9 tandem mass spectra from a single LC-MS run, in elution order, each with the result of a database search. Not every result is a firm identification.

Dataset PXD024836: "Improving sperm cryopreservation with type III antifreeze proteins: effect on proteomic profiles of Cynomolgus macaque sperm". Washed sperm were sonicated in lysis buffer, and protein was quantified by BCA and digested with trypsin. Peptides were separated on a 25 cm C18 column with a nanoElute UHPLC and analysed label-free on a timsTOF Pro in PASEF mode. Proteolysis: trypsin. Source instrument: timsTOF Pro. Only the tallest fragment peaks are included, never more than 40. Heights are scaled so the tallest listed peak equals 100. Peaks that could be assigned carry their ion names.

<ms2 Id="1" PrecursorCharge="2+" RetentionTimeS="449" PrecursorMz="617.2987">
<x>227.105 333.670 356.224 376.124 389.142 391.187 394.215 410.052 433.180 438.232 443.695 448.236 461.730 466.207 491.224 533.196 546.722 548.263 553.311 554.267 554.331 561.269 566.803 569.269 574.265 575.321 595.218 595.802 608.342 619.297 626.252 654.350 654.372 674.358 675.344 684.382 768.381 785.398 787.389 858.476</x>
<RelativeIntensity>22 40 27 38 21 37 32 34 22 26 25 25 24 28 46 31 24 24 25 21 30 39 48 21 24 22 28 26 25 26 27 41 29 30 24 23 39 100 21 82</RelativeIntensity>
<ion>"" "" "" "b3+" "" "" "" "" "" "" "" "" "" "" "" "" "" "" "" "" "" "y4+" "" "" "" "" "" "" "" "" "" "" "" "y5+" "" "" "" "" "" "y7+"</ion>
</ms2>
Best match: C(+57.02)SQAIINYHK
P(correct): 0.90
Other possibilities: none in contention
Residues whose order the peaks leave open: C1-Q3, A4-I5, N7-K10

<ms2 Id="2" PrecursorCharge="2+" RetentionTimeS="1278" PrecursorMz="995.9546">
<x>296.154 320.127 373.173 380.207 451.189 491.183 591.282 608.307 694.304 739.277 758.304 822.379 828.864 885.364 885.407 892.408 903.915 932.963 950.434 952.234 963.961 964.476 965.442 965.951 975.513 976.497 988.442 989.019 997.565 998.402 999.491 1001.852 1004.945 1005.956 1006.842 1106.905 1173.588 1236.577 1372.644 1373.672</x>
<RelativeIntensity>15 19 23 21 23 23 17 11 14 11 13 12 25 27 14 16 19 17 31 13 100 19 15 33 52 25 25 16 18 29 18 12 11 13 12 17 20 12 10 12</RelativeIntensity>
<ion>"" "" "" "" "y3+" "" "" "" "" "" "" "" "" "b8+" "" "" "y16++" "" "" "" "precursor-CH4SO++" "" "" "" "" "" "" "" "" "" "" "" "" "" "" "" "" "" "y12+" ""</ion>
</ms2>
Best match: IASEM(+15.99)AHEAVELTAAEM(+15.99)R
P(correct): 0.60
Other possibilities: none in contention

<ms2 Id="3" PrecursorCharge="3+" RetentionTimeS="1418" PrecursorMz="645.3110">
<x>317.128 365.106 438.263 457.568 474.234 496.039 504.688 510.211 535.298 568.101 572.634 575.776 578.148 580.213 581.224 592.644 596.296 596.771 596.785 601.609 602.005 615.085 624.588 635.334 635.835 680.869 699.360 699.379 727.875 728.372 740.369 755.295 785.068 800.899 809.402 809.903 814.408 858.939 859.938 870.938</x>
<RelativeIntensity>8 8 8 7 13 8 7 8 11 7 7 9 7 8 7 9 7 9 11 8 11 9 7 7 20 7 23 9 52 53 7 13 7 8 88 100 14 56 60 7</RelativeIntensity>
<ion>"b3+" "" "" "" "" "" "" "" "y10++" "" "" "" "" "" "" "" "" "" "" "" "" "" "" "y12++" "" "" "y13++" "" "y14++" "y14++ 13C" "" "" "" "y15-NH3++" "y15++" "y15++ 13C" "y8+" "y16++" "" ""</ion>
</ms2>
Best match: GC(+57.02)VYGQEAVRPSVGPMAR
P(correct): 0.90
Other possibilities: none in contention
Residues whose order the peaks leave open: G1-C2, E7-A8, V9-R10, P11-R18

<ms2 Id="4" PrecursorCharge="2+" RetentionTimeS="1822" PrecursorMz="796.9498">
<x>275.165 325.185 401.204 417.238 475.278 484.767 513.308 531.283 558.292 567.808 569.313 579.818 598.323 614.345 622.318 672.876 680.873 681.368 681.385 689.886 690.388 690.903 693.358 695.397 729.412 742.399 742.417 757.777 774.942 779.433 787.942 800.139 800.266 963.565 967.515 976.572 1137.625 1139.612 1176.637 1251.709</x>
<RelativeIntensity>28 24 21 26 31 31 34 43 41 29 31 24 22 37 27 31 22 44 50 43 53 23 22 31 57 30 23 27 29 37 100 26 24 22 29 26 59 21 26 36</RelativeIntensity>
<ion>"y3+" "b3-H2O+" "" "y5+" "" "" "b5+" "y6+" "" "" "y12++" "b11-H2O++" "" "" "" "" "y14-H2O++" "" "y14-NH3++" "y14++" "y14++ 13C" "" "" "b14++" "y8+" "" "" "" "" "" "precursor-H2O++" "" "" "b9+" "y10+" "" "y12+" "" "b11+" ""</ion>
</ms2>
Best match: LTQLGITHVVNAAAGK
P(correct): 0.99
Other possibilities: none in contention
Residues whose order the peaks leave open: L1-T2, Q3-L4, T7-H8, G15-K16

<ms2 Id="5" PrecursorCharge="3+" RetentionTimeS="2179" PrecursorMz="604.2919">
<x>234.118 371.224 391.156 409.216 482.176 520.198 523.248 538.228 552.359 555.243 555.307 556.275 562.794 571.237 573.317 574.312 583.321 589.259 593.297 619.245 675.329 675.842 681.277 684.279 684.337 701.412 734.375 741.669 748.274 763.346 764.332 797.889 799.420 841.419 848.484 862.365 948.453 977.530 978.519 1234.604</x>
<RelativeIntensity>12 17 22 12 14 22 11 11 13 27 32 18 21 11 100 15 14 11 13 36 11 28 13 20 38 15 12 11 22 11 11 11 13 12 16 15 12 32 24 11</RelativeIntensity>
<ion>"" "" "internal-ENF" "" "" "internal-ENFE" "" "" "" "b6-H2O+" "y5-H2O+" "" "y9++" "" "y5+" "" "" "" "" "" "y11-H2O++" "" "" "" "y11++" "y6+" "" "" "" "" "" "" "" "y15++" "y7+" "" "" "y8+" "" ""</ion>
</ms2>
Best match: EAGSVENFEFKPELSK
P(correct): 0.90
Other possibilities: none in contention
Residues whose order the peaks leave open: A2-V5, E6-N7, P12-K16

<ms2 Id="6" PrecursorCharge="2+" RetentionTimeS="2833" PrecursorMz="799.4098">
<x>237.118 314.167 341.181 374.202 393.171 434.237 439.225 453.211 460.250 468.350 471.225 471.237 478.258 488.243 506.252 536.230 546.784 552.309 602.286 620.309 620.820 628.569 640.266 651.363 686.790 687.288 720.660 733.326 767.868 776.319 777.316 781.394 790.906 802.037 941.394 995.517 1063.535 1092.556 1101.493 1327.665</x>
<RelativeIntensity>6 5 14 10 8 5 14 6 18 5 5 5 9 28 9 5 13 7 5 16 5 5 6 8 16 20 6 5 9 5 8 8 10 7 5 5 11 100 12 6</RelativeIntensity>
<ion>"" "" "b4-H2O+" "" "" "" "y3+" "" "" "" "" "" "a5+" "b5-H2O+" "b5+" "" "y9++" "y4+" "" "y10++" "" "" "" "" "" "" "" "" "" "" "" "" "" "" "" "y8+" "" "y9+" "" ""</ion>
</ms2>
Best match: GLTSFPENTVITYR
P(correct): 0.90
Other possibilities: none in contention
Residues whose order the peaks leave open: G1-S4, E7-V10, T12-R14

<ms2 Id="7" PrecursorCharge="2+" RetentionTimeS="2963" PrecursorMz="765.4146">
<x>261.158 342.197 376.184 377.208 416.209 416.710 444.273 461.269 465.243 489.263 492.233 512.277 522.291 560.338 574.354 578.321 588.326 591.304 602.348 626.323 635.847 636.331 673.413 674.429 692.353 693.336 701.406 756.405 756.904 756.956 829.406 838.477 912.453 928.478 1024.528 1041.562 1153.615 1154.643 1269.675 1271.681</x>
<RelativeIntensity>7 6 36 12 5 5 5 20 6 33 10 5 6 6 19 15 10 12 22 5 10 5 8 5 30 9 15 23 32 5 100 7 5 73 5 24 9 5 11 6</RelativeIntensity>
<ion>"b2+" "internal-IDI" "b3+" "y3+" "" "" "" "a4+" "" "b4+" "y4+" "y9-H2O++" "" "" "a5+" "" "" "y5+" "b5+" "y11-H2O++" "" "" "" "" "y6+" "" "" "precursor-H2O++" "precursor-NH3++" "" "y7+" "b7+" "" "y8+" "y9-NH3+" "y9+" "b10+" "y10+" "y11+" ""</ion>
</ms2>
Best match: FIDILVHTVDTTR
P(correct): 0.99
Other possibilities: none in contention
Residues whose order the peaks leave open: F1-I2, T11-R13

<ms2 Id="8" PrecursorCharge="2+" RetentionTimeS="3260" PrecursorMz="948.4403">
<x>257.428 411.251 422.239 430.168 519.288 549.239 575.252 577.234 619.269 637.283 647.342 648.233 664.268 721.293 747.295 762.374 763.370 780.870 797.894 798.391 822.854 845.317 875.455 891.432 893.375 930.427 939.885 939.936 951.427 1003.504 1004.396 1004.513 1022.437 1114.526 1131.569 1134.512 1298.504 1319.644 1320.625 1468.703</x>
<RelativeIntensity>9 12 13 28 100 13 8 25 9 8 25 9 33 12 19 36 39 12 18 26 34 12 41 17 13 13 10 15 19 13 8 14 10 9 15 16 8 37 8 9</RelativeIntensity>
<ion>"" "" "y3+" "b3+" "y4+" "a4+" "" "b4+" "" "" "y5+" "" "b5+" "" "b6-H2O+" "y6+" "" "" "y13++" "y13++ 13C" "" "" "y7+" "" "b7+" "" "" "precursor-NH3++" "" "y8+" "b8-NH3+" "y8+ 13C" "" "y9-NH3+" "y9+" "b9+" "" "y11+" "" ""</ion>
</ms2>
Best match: DWQFSTQQIDQPFQK
P(correct): 0.99
Other possibilities: none in contention
Residues whose order the peaks leave open: D1-W2, F13-K15

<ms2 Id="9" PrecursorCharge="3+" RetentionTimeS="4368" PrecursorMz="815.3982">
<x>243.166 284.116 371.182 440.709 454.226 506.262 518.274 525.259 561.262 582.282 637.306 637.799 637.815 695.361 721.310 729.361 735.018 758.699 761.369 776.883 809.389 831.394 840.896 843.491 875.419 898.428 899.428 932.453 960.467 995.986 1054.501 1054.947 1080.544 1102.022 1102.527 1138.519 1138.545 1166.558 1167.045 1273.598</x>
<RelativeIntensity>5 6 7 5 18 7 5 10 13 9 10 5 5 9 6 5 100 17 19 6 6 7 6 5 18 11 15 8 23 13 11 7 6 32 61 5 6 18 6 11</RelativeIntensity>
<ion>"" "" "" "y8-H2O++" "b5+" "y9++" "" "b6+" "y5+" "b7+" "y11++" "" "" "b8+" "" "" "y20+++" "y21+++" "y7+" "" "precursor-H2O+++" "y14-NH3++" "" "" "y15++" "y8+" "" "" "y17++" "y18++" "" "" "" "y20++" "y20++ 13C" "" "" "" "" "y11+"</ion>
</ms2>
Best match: LGAPDAGLAEYLFDIHSLGNENK
P(correct): 0.90
Other possibilities: none in contention
Residues whose order the peaks leave open: L1-G2, P4-D5, A9-L12, F13-D14, S17-L18, G19-K23